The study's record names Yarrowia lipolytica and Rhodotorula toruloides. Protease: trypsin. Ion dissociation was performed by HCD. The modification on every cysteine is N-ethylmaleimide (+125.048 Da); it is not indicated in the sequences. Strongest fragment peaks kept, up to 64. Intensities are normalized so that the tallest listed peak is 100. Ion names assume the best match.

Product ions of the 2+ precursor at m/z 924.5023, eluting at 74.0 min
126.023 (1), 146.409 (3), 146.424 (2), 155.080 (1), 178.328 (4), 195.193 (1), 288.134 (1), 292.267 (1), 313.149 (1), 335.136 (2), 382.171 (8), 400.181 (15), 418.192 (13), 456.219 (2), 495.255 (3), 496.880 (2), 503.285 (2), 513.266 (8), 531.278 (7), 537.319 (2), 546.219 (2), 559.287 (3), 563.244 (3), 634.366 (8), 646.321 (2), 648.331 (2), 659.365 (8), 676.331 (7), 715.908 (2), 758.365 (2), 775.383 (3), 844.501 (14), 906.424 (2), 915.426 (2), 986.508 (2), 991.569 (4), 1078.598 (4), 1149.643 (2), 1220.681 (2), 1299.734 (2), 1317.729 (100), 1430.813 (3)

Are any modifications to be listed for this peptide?
No, there is none to report.

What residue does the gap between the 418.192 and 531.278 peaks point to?
Measured gap 113.086 versus residue mass 113.084: a match to leucine or isoleucine (L/I).

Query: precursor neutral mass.
The value is 1846.990 Da, the product of (m/z − 1.00728) and 2.

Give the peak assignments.
537.319 = y5, 634.366 = y6, 844.501 = y8, 991.569 = y9, 1078.598 = y10, 1149.643 = y11, 1220.681 = y12, 1317.729 = y13, 659.365 = y13²⁺, 1430.813 = y14, 715.908 = y14²⁺, 418.192 = b5, 531.278 = b6, 1299.734 = y13-H2O, 400.181 = b5-H2O, 513.266 = b6-H2O, 986.508 = b11-H2O, 503.285 = a6

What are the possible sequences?
SSATAIPAASFPLPPPAPR
Est. probability: 0.99

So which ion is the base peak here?
Ion y13 is the peak at m/z 1317.729: the last 13 residues (PAASFPLPPPAPR), charge 1+.

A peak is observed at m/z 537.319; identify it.
m/z 537.319, ion y5, the last 5 residues (PPAPR), charge 1+.

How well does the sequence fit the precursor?
theoretical_mz=924.5043; error=-2.2 ppm.

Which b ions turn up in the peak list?
b5 and b6.